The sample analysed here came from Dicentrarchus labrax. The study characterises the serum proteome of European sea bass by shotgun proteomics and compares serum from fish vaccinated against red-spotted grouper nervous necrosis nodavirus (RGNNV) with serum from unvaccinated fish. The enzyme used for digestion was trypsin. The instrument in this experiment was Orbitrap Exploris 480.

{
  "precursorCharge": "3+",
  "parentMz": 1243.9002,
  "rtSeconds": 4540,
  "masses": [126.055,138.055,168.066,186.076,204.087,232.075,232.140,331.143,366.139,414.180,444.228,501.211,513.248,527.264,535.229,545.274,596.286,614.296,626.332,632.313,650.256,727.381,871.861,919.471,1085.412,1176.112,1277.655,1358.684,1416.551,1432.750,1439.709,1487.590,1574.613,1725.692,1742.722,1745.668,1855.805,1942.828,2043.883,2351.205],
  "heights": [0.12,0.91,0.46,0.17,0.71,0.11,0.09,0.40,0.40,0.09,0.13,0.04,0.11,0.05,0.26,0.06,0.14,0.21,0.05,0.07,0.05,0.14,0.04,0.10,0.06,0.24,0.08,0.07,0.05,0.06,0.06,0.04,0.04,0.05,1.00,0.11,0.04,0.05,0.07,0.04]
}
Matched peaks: no assignments
Call: no confident match